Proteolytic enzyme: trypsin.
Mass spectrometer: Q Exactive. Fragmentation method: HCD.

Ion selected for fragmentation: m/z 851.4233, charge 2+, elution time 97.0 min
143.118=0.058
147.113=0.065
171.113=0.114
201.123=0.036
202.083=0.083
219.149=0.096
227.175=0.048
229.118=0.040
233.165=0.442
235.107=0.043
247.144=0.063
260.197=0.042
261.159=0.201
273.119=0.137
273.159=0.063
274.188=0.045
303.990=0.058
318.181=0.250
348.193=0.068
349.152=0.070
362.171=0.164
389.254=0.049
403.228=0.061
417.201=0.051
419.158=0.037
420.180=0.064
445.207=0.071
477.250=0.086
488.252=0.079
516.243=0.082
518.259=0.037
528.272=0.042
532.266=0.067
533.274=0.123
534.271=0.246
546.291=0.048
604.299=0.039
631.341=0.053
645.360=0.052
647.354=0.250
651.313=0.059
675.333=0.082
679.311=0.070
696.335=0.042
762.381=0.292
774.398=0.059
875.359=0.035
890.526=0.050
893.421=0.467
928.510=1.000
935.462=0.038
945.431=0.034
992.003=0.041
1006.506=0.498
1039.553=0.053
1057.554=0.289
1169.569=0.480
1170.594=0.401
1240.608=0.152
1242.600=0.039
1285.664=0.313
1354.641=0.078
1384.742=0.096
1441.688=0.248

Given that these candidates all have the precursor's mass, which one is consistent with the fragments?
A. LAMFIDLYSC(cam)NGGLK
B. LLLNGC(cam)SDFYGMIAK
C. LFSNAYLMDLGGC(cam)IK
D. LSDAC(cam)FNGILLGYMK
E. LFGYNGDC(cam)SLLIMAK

C - LFSNAYLMDLGGC(cam)IK. Matches (b and y ions) = 2 for A, 3 for B, 16 for C, 2 for D and 4 for E.

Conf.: almost certain
Annotated peaks: 1006.51 -> y9 | 1169.57 -> y10 | 893.42 -> y8 | 233.17 -> a2 | 762.38 -> y7 | 647.35 -> y6 | 1441.69 -> y13 | 534.27 -> y5 | 261.16 -> b2 | 1240.61 -> y11 | 273.12 -> int SNA | 533.27 -> b5 | 477.25 -> y4 | 202.08 -> int SN | 516.24 -> b5-NH3 | 1354.64 -> y12 | 445.21 -> b4-NH3 | 679.31 -> b6-NH3 | 349.15 -> int FSN | 348.19 -> b3 | 147.11 -> y1 | 235.11 -> int FS | 260.20 -> y2 | 696.34 -> b6 | 229.12 -> int DL | 201.12 -> int DL-CO
Likely also present: AVFVDLEPTVIDEVR, 2+, precursor 851.46. Ions: 171.11 -> b2 | 274.19 -> y2 | 318.18 -> b3 | 403.23 -> y3 | 518.26 -> y4 | 631.34 -> y5 | 645.36 -> b6 | 774.40 -> b7 | 928.51 -> y8 | 1057.55 -> y9 | 1285.66 -> y11